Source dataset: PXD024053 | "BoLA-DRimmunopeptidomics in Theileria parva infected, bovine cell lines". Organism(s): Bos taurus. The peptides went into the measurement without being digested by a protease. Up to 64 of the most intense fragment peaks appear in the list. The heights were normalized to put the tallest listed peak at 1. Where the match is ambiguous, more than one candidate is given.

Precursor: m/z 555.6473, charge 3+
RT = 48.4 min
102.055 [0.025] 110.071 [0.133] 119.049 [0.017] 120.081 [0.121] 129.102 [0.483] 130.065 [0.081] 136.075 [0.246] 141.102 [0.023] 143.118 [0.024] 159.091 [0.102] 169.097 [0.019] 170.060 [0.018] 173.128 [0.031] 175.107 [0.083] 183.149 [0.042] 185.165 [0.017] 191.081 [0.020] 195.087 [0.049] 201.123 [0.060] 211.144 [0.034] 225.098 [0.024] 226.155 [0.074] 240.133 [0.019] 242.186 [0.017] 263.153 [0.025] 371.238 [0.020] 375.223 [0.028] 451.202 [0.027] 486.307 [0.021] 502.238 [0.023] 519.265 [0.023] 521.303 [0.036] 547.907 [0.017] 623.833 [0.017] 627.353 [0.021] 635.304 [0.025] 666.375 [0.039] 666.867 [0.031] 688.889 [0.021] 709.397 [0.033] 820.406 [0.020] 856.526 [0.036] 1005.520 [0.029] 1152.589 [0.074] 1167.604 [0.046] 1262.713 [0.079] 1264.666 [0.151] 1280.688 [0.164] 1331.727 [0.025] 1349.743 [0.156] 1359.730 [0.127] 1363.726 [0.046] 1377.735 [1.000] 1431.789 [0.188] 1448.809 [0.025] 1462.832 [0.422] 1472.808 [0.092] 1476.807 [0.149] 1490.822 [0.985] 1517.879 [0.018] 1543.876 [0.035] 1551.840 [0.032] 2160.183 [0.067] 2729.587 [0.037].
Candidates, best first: {"LPKFKLEKDYDLVG": 0.99}
Modified residues: none
Chemical formula: C79H125N17O22
Calculated mass: 1663.9185 Da
Error: +0.9 ppm
Bonds covered: 7 of 13
Protein: Serpin family D member 1 (SERPIND1, F6R4P6)
Annotation: 175.107 is y2 +VG; 1551.840 is y13; 211.144 is b2 +LP; 486.307 is b4 +KF; 856.526 is b7 +KLE; 1262.713 is b10 +KDY; 1377.735 is b11 +D; 1490.822 is b12 +L; 1359.730 is b11-18; 1472.808 is b12-18; 183.149 is a2; 1349.743 is a11; 1462.832 is a12; 226.155 is PK internal; 242.186 is KL internal; 102.055 is immonium E; 120.081 is immonium F; 136.075 is immonium Y